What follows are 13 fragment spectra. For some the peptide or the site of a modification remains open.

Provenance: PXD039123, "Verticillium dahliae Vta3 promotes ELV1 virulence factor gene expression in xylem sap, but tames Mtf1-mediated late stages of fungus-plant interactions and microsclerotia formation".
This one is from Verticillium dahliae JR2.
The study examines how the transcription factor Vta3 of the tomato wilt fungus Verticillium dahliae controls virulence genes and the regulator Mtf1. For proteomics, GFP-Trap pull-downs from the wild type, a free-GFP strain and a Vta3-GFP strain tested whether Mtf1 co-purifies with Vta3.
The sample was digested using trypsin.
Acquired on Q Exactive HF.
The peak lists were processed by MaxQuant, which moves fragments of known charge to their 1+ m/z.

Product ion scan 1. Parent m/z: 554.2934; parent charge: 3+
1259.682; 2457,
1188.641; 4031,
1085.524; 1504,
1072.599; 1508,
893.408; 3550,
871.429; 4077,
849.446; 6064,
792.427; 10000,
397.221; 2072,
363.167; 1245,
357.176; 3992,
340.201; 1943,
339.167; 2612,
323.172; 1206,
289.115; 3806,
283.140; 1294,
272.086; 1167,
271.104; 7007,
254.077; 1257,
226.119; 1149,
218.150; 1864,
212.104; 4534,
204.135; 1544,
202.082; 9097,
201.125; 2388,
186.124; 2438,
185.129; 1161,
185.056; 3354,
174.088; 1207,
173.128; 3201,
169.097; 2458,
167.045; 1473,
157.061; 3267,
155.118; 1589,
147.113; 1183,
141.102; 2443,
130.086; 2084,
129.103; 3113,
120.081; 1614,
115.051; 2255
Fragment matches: [(147.113, "y1 +K"), (218.150, "y2 +A"), (792.427, "y8"), (1188.641, "y11 +PNK[Carbamidomethyl]"), (1259.682, "y12 +A"), (202.082, "b2 +SN"), (289.115, "b3 +S"), (129.103, "y1-H2O"), (130.086, "y1-NH3"), (201.125, "y2-NH3"), (185.056, "b2-NH3"), (271.104, "b3-H2O"), (272.086, "b3-NH3"), (174.088, "a2"), (141.102, "internal AP-CO"), (169.097, "internal AP"), (185.129, "internal IA"), (212.104, "internal PN"), (283.140, "internal APN"), (397.221, "internal PNK[Carbamidomethyl]"), (120.081, "immonium F")]
Best hit: SNSIAPNK[Carbamidomethyl]PASATFAK
Conf.: unlikely, 35%
Observed mass: 1659.858 Da

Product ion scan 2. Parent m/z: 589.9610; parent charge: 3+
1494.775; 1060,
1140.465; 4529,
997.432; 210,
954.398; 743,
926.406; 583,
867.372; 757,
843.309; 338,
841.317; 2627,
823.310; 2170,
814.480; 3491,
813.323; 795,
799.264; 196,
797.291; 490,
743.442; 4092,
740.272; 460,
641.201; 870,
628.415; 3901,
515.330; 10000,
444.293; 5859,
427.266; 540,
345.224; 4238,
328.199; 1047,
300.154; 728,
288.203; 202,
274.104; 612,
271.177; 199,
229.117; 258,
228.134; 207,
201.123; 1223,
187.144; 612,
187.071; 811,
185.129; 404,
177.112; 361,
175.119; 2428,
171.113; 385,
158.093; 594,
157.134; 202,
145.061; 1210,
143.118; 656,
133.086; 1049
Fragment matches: [(175.119, "y1 +R"), (288.203, "y2 +L"), (345.224, "y3 +G"), (444.293, "y4 +V"), (515.330, "y5 +A"), (628.415, "y6 +I"), (743.442, "y7 +D"), (814.480, "y8 +A"), (1494.775, "y14"), (145.061, "b2 +SG"), (274.104, "b3 +E"), (641.201, "b6 +TE[Cation:Na]D"), (740.272, "b7 +V"), (841.317, "b8 +T"), (954.398, "b9 +I"), (1140.465, "b11 +AD"), (158.093, "y1-NH3"), (271.177, "y2-NH3"), (328.199, "y3-NH3"), (427.266, "y4-NH3"), (823.310, "b8-H2O"), (813.323, "a8"), (926.406, "a9"), (143.118, "internal AV-CO"), (157.134, "internal IA-CO"), (171.113, "internal AV"), (185.129, "internal IA"), (187.071, "internal GE"), (201.123, "internal VT"), (228.134, "internal AVG"), (229.117, "internal DI"), (300.154, "internal IAD")]
Best hit: SGETEDVTIADIAVGLR with a sodium ion in place of a proton (+21.982 Da) (unlocalised)
Conf.: probable, 90%
Observed mass: 1766.861 Da

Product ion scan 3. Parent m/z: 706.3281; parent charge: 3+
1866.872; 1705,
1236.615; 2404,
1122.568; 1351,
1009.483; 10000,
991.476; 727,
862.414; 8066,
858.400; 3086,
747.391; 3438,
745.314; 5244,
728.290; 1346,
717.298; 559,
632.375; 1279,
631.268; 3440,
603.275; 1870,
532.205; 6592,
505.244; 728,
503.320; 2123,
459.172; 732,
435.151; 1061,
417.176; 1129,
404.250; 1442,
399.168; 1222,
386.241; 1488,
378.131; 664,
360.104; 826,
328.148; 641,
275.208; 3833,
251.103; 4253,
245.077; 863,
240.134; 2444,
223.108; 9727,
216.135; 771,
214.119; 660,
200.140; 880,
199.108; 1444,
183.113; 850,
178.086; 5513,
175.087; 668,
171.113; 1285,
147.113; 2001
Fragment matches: [(147.113, "y1 +K"), (275.208, "y2 +K"), (404.250, "y3 +E"), (503.320, "y4 +V"), (747.391, "y6 +DE"), (862.414, "y7 +D"), (1009.483, "y8 +F"), (505.244, "y8²⁺"), (1122.568, "y9 +I"), (1236.615, "y10 +N"), (1866.872, "y15"), (251.103, "b2 +YS"), (386.241, "y3-H2O"), (991.476, "y8-H2O"), (223.108, "a2"), (171.113, "internal PT-CO"), (199.108, "internal PT"), (214.119, "internal VN"), (245.077, "internal DE"), (360.104, "internal DDE"), (378.131, "internal FDD"), (399.168, "internal PTW[Dioxidation]-H2O"), (417.176, "internal PTW[Dioxidation]"), (435.151, "internal TW[Dioxidation]D"), (459.172, "internal DDEV"), (532.205, "internal PTW[Dioxidation]D"), (631.268, "internal PTW[Dioxidation]DV"), (745.314, "internal PTW[Dioxidation]DVN")]
Best hit: YSPTW[Dioxidation]DVNIFDDEVEKK
Conf.: likely, 80%
Observed mass: 2115.962 Da

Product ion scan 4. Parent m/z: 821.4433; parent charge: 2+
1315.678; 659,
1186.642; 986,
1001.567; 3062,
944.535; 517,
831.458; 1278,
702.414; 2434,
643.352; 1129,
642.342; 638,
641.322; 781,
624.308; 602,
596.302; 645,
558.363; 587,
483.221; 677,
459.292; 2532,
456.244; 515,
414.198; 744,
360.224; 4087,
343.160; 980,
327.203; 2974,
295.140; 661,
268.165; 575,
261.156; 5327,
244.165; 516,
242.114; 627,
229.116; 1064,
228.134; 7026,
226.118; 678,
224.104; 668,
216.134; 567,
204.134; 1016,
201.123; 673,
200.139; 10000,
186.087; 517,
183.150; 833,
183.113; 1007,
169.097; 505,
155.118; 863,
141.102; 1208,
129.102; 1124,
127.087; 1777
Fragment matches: no assignments
Best hit: no reliable match
Observed mass: 1640.872 Da

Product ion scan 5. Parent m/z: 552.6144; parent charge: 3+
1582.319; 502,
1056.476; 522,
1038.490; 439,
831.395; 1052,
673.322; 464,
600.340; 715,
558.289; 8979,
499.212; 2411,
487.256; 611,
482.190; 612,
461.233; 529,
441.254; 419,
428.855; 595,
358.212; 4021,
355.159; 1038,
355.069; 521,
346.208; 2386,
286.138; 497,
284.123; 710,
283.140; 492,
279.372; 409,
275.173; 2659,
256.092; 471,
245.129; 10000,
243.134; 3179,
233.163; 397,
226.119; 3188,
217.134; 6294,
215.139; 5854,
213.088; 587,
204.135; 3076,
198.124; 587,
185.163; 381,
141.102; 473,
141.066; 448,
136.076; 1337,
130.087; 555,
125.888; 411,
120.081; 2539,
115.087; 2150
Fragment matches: no assignments
Best hit: no confident match
Observed mass: 1654.821 Da

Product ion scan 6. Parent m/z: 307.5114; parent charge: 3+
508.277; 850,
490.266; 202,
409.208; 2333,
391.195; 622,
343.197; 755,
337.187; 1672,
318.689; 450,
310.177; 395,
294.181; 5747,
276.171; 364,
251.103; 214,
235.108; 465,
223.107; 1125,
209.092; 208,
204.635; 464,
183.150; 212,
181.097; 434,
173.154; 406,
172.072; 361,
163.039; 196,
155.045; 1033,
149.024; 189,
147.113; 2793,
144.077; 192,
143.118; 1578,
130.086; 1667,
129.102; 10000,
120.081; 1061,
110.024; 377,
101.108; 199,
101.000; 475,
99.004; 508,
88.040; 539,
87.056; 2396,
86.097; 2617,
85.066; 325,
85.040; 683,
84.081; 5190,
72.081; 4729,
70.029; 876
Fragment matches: [(147.113, "y1 +K"), (294.181, "y2 +F"), (409.208, "y3 +N[Deamidated]"), (508.277, "y4 +V"), (318.689, "y5²⁺ +K"), (172.072, "b2 +NG"), (129.102, "y1-H2O"), (130.086, "y1-NH3"), (276.171, "y2-H2O"), (391.195, "y3-H2O"), (490.266, "y4-H2O"), (310.177, "y5-NH3²⁺"), (155.045, "b2-NH3"), (87.056, "a1"), (144.077, "a2"), (343.197, "internal KVN[Deamidated]"), (72.081, "immonium V"), (84.081, "immonium K-NH3"), (86.097, "immonium L/I"), (101.108, "immonium K"), (120.081, "immonium F")]
Best hit: NGIKVN[Deamidated]FK
Conf.: confident, 99%
Mods: deamidation on N6
Monoisotopic mass: 919.5127 Da
Precursor error: -0.4 ppm
Intensity explained: 80%
Observed mass: 919.512 Da

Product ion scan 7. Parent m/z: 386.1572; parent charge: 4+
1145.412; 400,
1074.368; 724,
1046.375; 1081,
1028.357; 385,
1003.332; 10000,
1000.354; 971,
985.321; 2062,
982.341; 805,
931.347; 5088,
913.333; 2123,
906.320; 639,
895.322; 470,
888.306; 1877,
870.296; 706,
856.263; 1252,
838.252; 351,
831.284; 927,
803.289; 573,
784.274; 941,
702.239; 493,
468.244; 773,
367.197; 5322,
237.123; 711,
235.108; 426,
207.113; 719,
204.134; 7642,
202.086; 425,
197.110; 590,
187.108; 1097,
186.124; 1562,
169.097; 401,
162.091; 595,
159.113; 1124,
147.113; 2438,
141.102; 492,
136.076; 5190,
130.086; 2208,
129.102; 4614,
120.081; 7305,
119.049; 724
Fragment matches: [(147.113, "y1 +K"), (204.134, "y2 +G"), (367.197, "y3 +Y"), (468.244, "y4 +T"), (235.108, "b2 +FS"), (702.239, "b7"), (831.284, "b8 +E"), (888.306, "b9 +G"), (1003.332, "b10 +D"), (1074.368, "b11 +A"), (129.102, "y1-H2O"), (130.086, "y1-NH3"), (186.124, "y2-H2O"), (187.108, "y2-NH3"), (1046.375, "y10-H2O"), (870.296, "b9-H2O"), (985.321, "b10-H2O"), (207.113, "a2"), (803.289, "a8"), (120.081, "immonium F"), (136.076, "immonium Y")]
Best hit: FSVSGEGEGDATYGK with a calcium ion in place of two protons (+37.947 Da) (unlocalised)
Conf.: probable, 90%
Observed mass: 1540.600 Da

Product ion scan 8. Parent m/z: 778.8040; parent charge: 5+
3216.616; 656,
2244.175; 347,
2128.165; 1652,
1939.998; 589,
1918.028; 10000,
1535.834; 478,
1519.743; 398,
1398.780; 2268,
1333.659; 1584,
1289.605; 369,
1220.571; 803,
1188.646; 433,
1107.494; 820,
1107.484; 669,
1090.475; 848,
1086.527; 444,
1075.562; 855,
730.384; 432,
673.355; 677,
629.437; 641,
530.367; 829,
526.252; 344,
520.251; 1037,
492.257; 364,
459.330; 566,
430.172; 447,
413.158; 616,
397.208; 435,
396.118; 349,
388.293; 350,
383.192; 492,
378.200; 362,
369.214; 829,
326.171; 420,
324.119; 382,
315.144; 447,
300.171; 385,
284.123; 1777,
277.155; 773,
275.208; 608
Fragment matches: [(275.208, "y2 +KK"), (388.293, "y3 +L"), (459.330, "y4 +A"), (530.367, "y5 +A"), (629.437, "y6 +V"), (1075.562, "y10"), (1188.646, "y11 +I"), (1398.780, "y13 +PL"), (1535.834, "y14 +H"), (1918.028, "y18"), (2128.165, "y20 +PI"), (277.155, "b2 +YL"), (673.355, "b6"), (1107.494, "b10"), (1220.571, "b11 +L"), (1333.659, "b12 +L"), (1519.743, "b13 +W"), (284.123, "internal GPE"), (300.171, "internal LW"), (315.144, "internal WQ"), (326.171, "internal DPI"), (383.192, "internal PAVD"), (397.208, "internal LGPE"), (430.172, "internal WQD"), (520.251, "internal PAVDH")]
Best hit: YLGPEIPAEDLLWQDPIPAVDHPLIDESDVAALKK + a sodium ion in place of a proton (+21.982 Da) (site open)
Conf.: probable, 90%
Observed mass: 3888.984 Da

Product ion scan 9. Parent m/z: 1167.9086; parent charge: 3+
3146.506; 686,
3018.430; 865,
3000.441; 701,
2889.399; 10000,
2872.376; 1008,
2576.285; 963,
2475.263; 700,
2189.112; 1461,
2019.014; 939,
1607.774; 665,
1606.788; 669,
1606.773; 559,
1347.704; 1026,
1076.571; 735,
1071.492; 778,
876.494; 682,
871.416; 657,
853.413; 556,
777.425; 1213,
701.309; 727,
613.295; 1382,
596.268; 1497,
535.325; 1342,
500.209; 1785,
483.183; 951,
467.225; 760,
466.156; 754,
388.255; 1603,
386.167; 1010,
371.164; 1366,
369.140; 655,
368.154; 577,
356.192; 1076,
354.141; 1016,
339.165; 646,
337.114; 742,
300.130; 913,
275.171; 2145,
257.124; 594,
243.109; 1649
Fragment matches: no assignments
Best hit: unidentified
Observed mass: 3500.704 Da

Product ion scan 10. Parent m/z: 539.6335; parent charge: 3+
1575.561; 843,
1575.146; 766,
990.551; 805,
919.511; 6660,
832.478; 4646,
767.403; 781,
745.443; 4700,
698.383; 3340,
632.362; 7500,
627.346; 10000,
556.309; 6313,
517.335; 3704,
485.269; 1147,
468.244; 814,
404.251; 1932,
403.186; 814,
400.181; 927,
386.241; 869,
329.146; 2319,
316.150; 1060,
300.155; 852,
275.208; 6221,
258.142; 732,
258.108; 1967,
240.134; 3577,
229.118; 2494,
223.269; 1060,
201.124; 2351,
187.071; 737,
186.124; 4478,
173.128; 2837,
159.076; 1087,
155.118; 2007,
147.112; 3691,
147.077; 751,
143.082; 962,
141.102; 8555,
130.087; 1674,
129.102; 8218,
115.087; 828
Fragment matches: [(147.112, "y1 +K"), (275.208, "y2 +K"), (404.251, "y3 +E"), (517.335, "y4 +L"), (632.362, "y5 +D"), (745.443, "y6 +L"), (832.478, "y7 +S"), (919.511, "y8 +S"), (990.551, "y9 +A"), (186.124, "b1 +[Carbamidomethyl]-K"), (485.269, "b4 +LDA"), (556.309, "b5 +A"), (627.346, "b6 +A"), (698.383, "b7 +A"), (129.102, "y1-H2O"), (130.087, "y1-NH3"), (141.102, "b2-H2O²⁺"), (468.244, "b4-NH3"), (767.403, "b8-H2O"), (386.241, "a3"), (115.087, "internal AA-CO"), (143.082, "internal AA"), (159.076, "internal AS"), (173.128, "internal SL-CO"), (187.071, "internal DA"), (201.124, "internal SL"), (229.118, "internal LD"), (258.108, "internal DAA"), (300.155, "internal LDA"), (316.150, "internal SLD"), (329.146, "internal DAAA")]
Best hit: [Carbamidomethyl]-KLDAAAASSLDLEKK
Conf.: probable, 85%
Also possible: K[Carbamidomethyl]LDAAAASSLDLEKK (unlikely, 5%)
Positional isomers that this scan does not fully resolve.
Mods: carbamidomethylation on the N-terminus
Monoisotopic mass: 1615.8781 Da
Precursor error: +0.4 ppm
Intensity explained: 90%
Observed mass: 1615.879 Da

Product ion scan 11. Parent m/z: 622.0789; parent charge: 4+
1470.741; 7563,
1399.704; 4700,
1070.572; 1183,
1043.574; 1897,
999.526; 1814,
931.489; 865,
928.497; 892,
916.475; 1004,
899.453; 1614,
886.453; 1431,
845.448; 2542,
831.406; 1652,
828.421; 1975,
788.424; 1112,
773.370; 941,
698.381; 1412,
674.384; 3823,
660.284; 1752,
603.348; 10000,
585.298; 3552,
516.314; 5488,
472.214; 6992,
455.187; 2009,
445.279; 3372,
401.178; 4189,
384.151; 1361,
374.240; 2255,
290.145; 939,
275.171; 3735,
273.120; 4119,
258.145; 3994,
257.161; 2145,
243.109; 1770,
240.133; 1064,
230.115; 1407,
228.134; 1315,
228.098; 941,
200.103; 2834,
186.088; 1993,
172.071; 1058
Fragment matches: [(275.171, "y2 +QK"), (374.240, "y3 +V"), (445.279, "y4 +A"), (516.314, "y5 +A"), (603.348, "y6 +S"), (674.384, "y7 +A"), (788.424, "y8 +N"), (845.448, "y9 +G"), (916.475, "y10 +A"), (273.120, "b2 +[Carbamidomethyl]-TN"), (401.178, "b3 +Q"), (472.214, "b4 +A"), (585.298, "b5 +I"), (698.381, "b6 +L"), (1399.704, "b13"), (1470.741, "b14 +A"), (257.161, "y2-H2O"), (258.145, "y2-NH3"), (828.421, "y9-NH3"), (899.453, "y10-NH3"), (384.151, "b3-NH3"), (455.187, "b4-NH3"), (172.071, "internal GN"), (186.088, "internal NA"), (200.103, "internal QA"), (228.134, "internal VQ"), (230.115, "internal ASA"), (243.109, "internal NQ")]
Best hit: [Carbamidomethyl]-TNQAILIGHHGEAAVAGNASAAVQK
Conf.: likely, 75%
Observed mass: 2484.286 Da

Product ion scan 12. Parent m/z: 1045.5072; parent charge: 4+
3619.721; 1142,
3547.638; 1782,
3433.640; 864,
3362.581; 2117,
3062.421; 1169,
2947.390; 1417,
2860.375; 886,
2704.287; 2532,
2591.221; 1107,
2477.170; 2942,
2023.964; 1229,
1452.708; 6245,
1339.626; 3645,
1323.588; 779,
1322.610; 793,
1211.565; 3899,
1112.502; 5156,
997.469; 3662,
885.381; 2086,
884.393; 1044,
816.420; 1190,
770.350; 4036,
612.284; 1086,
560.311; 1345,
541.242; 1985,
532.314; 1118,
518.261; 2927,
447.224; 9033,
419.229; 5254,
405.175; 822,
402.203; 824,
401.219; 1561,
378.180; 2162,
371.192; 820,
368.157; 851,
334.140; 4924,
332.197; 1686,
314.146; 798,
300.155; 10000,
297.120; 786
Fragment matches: [(378.180, "y3 +C[Carbamidomethyl]AK"), (541.242, "y4 +Y"), (612.284, "y5 +A"), (770.350, "y7 +GT"), (884.393, "y8 +N"), (997.469, "y9 +L"), (1112.502, "y10 +D"), (1211.565, "y11 +V"), (1339.626, "y12 +Q"), (1452.708, "y13 +I"), (2591.221, "y23"), (2704.287, "y24 +I"), (2860.375, "y26 +GV"), (2947.390, "y27 +S"), (3062.421, "y28 +D"), (3362.581, "y32"), (3433.640, "y33 +A"), (3547.638, "y34 +N"), (300.155, "b3 +IDA"), (447.224, "b4 +F"), (560.311, "b5 +I"), (816.420, "b8 +ANA"), (1322.610, "y12-NH3"), (2023.964, "y39-H2O²⁺"), (3619.721, "b36-H2O"), (419.229, "a4"), (532.314, "a5"), (314.146, "internal ANAG"), (332.197, "internal AFI"), (334.140, "internal DAF")]
Best hit: IDAFIANAGATADSGVIDGTKEAWDHVIQVDLNGTAYC[Carbamidomethyl]AK as its M+1 isotope
Conf.: probable, 95%
Mods: carbamidomethylation on C38
Monoisotopic mass: 4177.0062 Da
Intensity explained: 85%
Observed mass: 4178.000 Da (M+1 peak)

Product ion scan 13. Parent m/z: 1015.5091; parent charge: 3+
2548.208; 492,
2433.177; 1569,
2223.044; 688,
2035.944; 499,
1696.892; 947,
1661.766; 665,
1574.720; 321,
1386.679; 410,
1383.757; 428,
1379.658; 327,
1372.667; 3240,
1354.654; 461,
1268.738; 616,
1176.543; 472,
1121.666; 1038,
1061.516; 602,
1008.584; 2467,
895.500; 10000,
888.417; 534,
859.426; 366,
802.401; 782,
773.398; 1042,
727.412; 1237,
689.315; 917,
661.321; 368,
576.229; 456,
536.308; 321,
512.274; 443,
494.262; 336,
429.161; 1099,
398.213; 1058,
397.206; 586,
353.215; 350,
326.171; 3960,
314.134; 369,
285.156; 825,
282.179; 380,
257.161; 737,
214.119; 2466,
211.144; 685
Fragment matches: [(398.213, "y3 +NHK"), (773.398, "y6 +FLD"), (888.417, "y7 +D"), (1176.543, "y9 +C[Carbamidomethyl]K"), (1372.667, "y11 +PV"), (1574.720, "y13 +SD"), (1661.766, "y14 +S"), (2223.044, "y19"), (2433.177, "y21 +PI"), (2548.208, "y22 +D"), (1379.658, "y24²⁺ +PL"), (214.119, "b3 +GGV"), (285.156, "b4 +A"), (1354.654, "y11-H2O"), (257.161, "a4"), (282.179, "internal APL"), (326.171, "internal PLD"), (397.206, "internal APLD"), (512.274, "internal PISVD"), (536.308, "internal PLDPI")]
Best hit: GGVAPLDPISVDLFSSDPVC[Carbamidomethyl]KDFLDNHK as its M+2 isotope
Conf.: probable, 90%
Mods: carbamidomethylation on C20
Monoisotopic mass: 3041.4804 Da
Intensity explained: 46%
Observed mass: 3043.505 Da (M+2 peak)